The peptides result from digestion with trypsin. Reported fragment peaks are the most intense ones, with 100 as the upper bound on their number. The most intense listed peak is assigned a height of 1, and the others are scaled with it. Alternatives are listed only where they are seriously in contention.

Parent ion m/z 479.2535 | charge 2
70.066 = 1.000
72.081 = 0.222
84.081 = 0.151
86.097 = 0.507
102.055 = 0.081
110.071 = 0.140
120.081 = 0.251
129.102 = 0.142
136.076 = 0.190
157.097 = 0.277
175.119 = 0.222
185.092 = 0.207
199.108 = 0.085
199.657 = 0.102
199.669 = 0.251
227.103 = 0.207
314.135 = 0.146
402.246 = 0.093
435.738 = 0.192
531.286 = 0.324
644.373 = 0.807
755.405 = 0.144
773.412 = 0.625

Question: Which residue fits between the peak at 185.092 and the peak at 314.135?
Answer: For a gap of 129.043, the match is glutamine (Q) with deamidation, with residue mass 129.043.

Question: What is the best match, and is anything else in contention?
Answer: SPQ[Deamidated]LENLR [near certain]

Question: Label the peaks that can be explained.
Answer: y1 = 175.12, y3 = 402.25, y4 = 531.29, y5 = 644.37, y6 = 773.41, y7++ = 435.74, b2 = 185.09, b3 = 314.14, y6-H2O = 755.41, a2 = 157.10, internal PQ[Deamidated]-CO = 199.11, internal PQ[Deamidated] = 227.10, Imm-P = 70.07, Imm-L/I = 86.10, Imm-E = 102.06

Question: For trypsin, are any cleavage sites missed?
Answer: No missed sites.

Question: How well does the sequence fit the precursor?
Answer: Error -0.3 ppm vs. calculated m/z 479.2536.